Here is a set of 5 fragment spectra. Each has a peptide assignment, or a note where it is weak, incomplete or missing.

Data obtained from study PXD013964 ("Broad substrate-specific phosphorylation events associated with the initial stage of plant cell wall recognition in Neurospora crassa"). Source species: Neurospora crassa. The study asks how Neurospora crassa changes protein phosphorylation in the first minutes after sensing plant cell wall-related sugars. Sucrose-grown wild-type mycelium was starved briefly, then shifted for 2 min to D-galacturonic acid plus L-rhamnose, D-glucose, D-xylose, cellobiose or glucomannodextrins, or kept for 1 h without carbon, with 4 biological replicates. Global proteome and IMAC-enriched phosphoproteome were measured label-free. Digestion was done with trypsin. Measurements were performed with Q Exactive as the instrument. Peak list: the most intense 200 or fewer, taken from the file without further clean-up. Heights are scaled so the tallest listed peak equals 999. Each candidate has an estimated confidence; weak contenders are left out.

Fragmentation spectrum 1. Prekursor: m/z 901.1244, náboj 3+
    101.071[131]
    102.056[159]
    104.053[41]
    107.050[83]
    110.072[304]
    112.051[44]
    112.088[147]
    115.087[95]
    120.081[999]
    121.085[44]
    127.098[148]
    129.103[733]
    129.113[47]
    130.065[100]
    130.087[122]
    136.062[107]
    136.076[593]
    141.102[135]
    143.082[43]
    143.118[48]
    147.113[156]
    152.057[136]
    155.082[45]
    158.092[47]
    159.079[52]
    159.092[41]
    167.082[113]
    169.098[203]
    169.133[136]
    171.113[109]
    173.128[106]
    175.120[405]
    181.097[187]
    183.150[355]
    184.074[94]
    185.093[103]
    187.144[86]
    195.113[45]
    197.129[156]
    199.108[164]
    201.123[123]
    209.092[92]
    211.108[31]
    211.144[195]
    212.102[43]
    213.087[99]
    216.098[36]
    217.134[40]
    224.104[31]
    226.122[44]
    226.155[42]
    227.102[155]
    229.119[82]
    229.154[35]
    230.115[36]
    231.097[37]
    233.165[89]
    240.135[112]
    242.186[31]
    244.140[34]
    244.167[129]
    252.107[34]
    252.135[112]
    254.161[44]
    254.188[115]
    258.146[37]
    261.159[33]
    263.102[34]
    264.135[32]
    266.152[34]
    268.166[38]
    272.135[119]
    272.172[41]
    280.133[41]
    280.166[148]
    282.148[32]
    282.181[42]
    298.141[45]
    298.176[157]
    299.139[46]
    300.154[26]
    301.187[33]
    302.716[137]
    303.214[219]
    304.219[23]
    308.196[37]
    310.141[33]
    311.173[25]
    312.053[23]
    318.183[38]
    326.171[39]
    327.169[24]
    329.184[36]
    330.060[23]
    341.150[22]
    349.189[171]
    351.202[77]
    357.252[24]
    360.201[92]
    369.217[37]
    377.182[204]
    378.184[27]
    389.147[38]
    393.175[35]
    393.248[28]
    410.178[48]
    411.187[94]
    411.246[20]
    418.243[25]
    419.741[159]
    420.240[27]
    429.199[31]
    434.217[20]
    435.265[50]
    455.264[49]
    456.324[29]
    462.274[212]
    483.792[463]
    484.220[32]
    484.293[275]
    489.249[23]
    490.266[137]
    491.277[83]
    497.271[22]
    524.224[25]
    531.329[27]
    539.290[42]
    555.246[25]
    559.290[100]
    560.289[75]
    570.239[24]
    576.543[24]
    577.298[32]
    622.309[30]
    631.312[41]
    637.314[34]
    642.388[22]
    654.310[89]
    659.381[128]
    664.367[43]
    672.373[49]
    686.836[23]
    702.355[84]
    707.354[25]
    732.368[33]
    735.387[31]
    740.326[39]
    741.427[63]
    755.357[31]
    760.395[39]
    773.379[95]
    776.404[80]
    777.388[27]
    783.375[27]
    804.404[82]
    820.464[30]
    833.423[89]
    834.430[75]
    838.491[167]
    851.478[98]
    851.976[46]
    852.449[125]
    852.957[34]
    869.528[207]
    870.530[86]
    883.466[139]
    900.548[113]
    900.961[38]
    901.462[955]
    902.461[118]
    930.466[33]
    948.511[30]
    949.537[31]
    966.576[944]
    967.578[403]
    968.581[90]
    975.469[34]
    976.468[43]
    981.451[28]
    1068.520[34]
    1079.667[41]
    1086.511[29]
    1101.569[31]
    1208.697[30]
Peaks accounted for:
147.113  y1 +K
303.214  y2 +R
418.243  y3 +D
531.329  y4 +L
659.381  y5 +Q
869.528  y7 +PI
435.265  y7^2
966.576  y8 +P
483.792  y8^2
1079.667  y9 +L
1208.697  y10 +E
227.102  b2 +EP
298.141  b3 +A
129.103  y1-H2O
130.087  y1-NH3
949.537  y8-NH3
948.511  y17-H3PO4^2
209.092  b2-H2O
280.133  b3-H2O
377.182  b4-H2O
490.266  b5-H2O
577.298  b6-H2O
102.056  a1
199.108  a2
266.152  int. PAP
280.166  int. PLS-H2O
282.148  int. PTT-H2O
282.181  int. APL
298.176  int. PLS
300.154  int. PTT
308.196  int. LPP
369.217  int. APLS
429.199  int. PTTE
664.367  int. PPIQLD
101.071  Q immonium
112.088  R-NH3 immonium
120.081  F immonium
129.113  R immonium
121.085  F immonium 13C
304.219  y2 13C
378.184  b4-H2O 13C
484.293  y8^2 13C
870.530  y7 13C
967.578  y8 13C
968.581  y8 13C2
Likeliest peptide: EPAPLSLFDGS[Phospho]PTTELPPIQLDRK
Probability correct: 50%
Not ruled out: EPAPLSLFDGSPTT[Phospho]ELPPIQLDRK 15%; EPAPLS[Phospho]LFDGSPTTELPPIQLDRK 10%; EPAPLSLFDGSPT[Phospho]TELPPIQLDRK 10%
From protein: Transcription factor ccg-8 (ccg-8, Q01306)

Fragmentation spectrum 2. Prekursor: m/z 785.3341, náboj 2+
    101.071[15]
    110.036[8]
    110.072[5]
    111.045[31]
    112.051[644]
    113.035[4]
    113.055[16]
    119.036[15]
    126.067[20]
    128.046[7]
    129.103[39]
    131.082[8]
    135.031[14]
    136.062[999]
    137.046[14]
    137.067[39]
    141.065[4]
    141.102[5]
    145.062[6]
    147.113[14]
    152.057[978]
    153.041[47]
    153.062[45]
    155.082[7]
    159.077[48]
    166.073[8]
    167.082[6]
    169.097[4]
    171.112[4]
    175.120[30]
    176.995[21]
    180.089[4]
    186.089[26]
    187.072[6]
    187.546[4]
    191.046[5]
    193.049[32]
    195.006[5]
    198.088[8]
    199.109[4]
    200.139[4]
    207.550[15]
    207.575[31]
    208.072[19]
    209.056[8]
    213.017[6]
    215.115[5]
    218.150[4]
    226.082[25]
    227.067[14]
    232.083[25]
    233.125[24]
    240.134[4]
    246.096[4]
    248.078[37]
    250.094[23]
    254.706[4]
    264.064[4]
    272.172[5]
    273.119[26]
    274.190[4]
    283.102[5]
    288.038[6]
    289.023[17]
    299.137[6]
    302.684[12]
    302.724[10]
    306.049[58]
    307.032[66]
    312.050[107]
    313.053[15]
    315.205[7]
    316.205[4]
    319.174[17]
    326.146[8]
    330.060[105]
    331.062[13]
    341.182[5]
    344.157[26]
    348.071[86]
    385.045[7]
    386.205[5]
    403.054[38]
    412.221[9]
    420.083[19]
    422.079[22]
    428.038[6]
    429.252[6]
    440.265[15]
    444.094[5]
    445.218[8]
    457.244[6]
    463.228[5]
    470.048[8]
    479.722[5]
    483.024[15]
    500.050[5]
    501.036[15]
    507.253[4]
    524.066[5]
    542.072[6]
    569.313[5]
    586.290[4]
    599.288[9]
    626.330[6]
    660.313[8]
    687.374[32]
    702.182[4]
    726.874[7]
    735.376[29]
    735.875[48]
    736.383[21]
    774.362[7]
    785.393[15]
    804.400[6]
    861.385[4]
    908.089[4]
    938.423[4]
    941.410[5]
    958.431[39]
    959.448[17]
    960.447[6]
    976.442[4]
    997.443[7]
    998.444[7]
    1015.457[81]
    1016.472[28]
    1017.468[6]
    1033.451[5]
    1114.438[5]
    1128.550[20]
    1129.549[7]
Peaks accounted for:
175.120  y1 +R
319.174  y3 +GS
159.077  b2 +AS
344.157  b4 +GQ
457.244  b5 +L
445.218  y5-H3PO4
660.313  y7-H3PO4
774.362  y8-H3PO4
861.385  y9-H3PO4
958.431  y10-H3PO4
479.722  y10-H3PO4^2
1015.457  y11-H3PO4
1128.550  y12-H3PO4
141.065  b2-H2O
198.088  b3-H2O
326.146  b4-H2O
131.082  a2
101.071  Q immonium
1129.549  y12-H3PO4 13C
Likeliest peptide: ASGQLGPSNSQGS[Phospho]GSR
Probability correct: 40%
Not ruled out: ASGQLGPSNS[Phospho]QGSGSR 30%; ASGQLGPS[Phospho]NSQGSGSR 15%
From protein: Uncharacterized protein (NCU04199, Q1K7D5)

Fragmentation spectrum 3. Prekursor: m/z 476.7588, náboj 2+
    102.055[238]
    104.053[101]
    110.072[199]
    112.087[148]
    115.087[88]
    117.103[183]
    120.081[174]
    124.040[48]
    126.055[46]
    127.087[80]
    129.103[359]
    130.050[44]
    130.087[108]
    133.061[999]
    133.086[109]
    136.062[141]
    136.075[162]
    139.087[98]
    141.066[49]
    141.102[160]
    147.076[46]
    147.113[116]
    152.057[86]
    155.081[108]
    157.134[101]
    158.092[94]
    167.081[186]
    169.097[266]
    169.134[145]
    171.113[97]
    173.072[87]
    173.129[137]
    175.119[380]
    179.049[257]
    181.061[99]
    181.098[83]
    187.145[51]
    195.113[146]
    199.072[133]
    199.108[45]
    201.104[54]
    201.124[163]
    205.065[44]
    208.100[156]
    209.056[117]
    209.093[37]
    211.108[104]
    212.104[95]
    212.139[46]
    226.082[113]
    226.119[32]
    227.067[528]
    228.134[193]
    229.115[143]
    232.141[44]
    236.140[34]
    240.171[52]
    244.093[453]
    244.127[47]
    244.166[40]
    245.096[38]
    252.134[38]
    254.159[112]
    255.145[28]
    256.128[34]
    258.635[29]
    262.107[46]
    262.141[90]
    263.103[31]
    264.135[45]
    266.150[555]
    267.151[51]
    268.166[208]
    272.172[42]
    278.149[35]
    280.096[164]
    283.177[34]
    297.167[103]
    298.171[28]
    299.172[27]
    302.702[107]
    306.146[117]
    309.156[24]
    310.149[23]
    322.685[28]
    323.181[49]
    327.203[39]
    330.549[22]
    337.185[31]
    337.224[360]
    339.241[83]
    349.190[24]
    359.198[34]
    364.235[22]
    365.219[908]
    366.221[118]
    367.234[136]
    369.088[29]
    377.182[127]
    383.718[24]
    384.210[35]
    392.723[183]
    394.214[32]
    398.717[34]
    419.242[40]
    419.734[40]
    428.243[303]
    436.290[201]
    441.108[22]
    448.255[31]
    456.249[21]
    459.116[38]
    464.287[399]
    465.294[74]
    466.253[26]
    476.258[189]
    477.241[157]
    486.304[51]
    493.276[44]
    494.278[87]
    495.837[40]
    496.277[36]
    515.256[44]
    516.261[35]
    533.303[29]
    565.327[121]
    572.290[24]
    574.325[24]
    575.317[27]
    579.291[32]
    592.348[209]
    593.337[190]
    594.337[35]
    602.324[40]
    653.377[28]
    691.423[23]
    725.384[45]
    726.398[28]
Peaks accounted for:
133.061  y1 +N
262.107  y2 +E
725.384  y7
228.134  b2 +VQ
493.276  b5 +PPA
592.348  b6 +V
691.423  b7 +V
244.093  y2-H2O
211.108  b2-NH3
574.325  b6-H2O
575.317  b6-NH3
102.055  E immonium
245.096  y2-H2O 13C
Likeliest peptide: VQPPAVVEN
Probability correct: 90%
Formula: C42H69N11O14
Cleavages seen: 5 of 8
From protein: homocitrate synthase (lys-5, V5IKX8)

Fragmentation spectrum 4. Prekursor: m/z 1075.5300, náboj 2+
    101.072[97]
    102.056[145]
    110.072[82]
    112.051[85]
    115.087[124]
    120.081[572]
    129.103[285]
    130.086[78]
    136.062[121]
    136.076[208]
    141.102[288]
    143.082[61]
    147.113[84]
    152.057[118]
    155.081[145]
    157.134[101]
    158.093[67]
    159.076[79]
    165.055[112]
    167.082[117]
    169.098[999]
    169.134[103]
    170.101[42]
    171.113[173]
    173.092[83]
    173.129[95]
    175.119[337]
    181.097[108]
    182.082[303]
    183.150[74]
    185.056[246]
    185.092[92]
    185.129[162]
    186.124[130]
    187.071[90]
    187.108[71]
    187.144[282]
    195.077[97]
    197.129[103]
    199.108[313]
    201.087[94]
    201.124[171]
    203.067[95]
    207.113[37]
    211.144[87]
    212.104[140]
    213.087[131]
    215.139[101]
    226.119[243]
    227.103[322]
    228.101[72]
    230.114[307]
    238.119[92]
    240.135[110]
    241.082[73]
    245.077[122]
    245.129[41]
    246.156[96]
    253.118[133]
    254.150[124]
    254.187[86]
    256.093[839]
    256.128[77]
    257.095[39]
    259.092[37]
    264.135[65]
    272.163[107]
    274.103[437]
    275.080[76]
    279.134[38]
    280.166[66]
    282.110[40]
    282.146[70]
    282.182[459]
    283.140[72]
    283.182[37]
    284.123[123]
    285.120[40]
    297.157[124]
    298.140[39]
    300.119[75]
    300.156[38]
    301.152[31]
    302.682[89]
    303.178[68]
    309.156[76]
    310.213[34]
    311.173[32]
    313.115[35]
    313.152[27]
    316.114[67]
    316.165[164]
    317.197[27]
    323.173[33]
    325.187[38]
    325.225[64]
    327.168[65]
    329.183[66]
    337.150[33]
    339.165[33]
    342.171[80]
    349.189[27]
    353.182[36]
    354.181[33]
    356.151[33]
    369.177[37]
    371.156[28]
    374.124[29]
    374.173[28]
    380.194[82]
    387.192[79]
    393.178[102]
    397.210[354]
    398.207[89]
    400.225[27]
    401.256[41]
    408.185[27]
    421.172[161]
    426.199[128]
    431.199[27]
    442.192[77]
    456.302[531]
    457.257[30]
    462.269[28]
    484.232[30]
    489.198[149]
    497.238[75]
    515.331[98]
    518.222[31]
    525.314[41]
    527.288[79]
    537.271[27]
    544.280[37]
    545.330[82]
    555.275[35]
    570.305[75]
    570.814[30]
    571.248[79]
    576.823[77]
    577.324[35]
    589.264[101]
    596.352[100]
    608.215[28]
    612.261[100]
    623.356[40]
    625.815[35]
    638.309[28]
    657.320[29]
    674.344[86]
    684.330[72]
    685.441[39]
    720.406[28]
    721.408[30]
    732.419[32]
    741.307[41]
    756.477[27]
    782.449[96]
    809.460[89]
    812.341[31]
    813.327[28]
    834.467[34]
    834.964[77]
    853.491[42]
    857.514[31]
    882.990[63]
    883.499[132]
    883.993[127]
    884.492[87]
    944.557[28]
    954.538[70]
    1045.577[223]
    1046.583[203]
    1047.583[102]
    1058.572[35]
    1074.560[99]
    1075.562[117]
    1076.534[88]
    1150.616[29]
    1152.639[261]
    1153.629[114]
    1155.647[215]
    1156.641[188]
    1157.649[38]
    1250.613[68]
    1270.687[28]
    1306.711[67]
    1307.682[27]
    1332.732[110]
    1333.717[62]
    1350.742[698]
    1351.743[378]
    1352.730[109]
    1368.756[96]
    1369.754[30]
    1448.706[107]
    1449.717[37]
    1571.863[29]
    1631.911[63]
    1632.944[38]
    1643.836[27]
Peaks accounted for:
175.119  y1 +R
246.156  y2 +A
1250.613  y12
625.815  y12^2
1448.706  y14 +PT
203.067  b2 +DS
274.103  b3 +A
421.172  b4 +F
518.222  b5 +P
589.264  b6 +A
158.093  y1-NH3
525.314  y5-H3PO4
596.352  y6-H3PO4
782.449  y8-H3PO4
853.491  y9-H3PO4
954.538  y10-H3PO4
1152.639  y12-H3PO4
576.823  y12-H3PO4^2
1350.742  y14-H3PO4
732.419  y15-H3PO4^2
1631.911  y17-H3PO4
185.056  b2-H2O
256.093  b3-H2O
571.248  b6-H2O
684.330  b7-H2O
393.178  a4
282.146  int. TPT-H2O
282.182  int. PAL
300.156  int. TPT
316.165  int. AFP
329.183  int. ASVA
397.210  int. PTPT
120.081  F immonium
257.095  b3-H2O 13C
577.324  y12-H3PO4^2 13C
1351.743  y14-H3PO4 13C
1449.717  y14 13C
Likeliest peptide: DSAFPALPTPTTASVAS[Phospho]PLAR
Probability correct: 95%
Formula: C92H149N24O33P
Cleavages seen: 9 of 20
From protein: General negative regulator of transcription subunit 4 (NCU04073, Q7RZE6)

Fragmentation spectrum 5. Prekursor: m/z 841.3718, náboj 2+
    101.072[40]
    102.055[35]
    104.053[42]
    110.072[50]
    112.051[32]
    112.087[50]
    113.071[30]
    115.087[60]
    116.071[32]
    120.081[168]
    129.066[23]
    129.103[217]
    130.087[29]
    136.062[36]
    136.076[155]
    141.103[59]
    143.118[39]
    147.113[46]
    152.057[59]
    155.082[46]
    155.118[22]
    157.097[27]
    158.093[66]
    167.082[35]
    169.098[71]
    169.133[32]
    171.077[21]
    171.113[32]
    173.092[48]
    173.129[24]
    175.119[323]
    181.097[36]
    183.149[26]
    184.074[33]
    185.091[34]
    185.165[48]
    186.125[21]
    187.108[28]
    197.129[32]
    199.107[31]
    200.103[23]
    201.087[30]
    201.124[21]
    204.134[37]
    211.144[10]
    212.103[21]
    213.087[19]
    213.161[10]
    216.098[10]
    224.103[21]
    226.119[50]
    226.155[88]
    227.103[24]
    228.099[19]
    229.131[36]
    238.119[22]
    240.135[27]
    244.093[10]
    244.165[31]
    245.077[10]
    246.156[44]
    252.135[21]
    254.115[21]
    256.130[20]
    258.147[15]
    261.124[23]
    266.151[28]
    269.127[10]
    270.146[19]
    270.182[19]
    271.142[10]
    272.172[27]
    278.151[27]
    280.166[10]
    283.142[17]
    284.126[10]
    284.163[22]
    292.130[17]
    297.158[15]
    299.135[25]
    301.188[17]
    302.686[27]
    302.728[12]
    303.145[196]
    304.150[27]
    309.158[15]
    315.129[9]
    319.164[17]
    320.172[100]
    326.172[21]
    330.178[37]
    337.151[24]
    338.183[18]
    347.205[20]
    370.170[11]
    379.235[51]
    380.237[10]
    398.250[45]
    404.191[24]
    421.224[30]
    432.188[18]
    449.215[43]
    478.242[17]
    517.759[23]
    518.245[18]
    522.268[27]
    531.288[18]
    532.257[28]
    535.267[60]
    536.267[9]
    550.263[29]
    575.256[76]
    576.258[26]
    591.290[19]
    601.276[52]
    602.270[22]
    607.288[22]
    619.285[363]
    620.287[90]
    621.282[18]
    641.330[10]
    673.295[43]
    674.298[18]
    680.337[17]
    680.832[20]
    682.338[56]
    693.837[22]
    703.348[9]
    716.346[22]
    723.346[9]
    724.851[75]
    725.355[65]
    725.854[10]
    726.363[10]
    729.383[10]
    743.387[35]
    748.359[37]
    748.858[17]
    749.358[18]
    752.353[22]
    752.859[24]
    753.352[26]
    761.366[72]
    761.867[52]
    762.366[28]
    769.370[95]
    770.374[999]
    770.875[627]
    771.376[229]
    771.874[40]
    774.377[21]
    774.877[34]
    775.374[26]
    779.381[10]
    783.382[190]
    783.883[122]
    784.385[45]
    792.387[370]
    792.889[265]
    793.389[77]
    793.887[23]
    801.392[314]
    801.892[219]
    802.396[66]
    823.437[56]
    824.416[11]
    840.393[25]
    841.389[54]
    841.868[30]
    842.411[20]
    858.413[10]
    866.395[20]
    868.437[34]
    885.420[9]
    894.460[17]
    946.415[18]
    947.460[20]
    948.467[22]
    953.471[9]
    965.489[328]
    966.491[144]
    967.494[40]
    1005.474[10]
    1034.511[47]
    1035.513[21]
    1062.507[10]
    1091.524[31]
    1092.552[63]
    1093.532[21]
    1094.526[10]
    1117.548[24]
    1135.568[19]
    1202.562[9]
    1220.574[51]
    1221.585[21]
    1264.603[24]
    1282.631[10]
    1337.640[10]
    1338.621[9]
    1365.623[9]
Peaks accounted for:
175.119  y1 +R
246.156  y2 +A
347.205  y3 +T
478.242  y4 +M
535.267  y5 +G
682.338  y6 +F
769.370  y7 +S
868.437  y8 +V
965.489  y9 +P
320.172  b2 +YR
449.215  b3 +E
550.263  b4 +T
158.093  y1-NH3
229.131  y2-NH3
330.178  y3-NH3
518.245  y5-NH3
948.467  y9-NH3
1034.511  y10-H3PO4
517.759  y10-H3PO4^2
1135.568  y11-H3PO4
1264.603  y12-H3PO4
303.145  b2-NH3
432.188  b3-NH3
532.257  b4-H2O
619.285  b5-H3PO4
1338.621  b12-H3PO4
421.224  a3
522.268  a4
792.387  prec-H3PO4^2
266.151  int. PVS-H2O
284.163  int. PVS
292.130  int. SFG
102.055  E immonium
104.053  M immonium
112.087  R-NH3 immonium
120.081  F immonium
136.076  Y immonium
304.150  b2-NH3 13C
536.267  y5 13C
620.287  b5-H3PO4 13C
792.889  prec-H3PO4^2 13C
793.389  prec-H3PO4^2 13C2
793.887  prec-H3PO4^2 13C3
966.491  y9 13C
967.494  y9 13C2
1035.513  y10-H3PO4 13C
Likeliest peptide: YRETS[Phospho]PVSFGMTAR
Probability correct: 99%
Formula: C69H109N20O25PS
Cleavages seen: 12 of 13
From protein: Ribosome biogenesis protein Kri1 (NCU06409, Q7RWE9)